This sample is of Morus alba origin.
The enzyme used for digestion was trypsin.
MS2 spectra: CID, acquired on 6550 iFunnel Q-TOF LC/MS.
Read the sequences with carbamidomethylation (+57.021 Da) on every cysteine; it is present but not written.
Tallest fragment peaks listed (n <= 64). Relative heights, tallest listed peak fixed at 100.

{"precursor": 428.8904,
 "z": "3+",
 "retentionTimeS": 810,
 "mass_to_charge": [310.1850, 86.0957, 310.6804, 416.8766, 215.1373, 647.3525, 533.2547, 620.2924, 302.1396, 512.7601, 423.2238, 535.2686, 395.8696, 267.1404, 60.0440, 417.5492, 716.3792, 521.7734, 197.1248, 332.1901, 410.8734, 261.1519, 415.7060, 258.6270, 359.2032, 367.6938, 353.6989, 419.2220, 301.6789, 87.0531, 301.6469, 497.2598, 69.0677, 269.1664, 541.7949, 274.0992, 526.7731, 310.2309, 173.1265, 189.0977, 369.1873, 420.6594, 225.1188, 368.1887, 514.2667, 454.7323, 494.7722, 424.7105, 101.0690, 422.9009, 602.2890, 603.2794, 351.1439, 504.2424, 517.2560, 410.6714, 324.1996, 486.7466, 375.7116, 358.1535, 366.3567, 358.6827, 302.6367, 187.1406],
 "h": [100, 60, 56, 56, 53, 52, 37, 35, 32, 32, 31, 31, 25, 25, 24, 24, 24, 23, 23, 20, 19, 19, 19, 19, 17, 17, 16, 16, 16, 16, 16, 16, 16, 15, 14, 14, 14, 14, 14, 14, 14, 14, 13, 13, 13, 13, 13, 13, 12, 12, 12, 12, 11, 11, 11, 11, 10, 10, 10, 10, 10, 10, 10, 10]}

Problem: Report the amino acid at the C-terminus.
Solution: Lysine [K].

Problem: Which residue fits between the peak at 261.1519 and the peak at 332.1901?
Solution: The gap comes to 71.0382. The residue that fits is alanine (A), residue mass 71.0371.

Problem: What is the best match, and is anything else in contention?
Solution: EIAHTISNSANK
Confidence: 99%
Alternatives: -

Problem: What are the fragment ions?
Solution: 261.1519 is y2, 332.1901 is y3, 419.2220 is y4, 533.2547 is y5, 267.1404 is y5(2+), 620.2924 is y6, 521.7734 is y10(2+), 512.7601 is b10(2+), 258.6270 is y5-NH3(2+), 602.2890 is y6-H2O, 603.2794 is y6-NH3, 301.6469 is y6-H2O(2+), 302.1396 is y6-NH3(2+), 358.6827 is y7-NH3(2+), 225.1188 is b2-H2O, 647.3525 is b6-H2O, 367.6938 is b7-H2O(2+), 424.7105 is b8-H2O(2+), 504.2424 is b10-NH3(2+), 215.1373 is a2, 60.0440 is imm(S), 86.0957 is imm(L/I)

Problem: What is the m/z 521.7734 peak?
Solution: m/z 521.7734 is y10(2+): the last 10 residues (AHTISNSANK), charge 2+.

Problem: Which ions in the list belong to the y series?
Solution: y2, y3, y4, y5, y6 and y10.

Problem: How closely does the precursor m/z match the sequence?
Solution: theoretical_mz=428.8896; error=+1.9 ppm.

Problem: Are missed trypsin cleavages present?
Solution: Zero.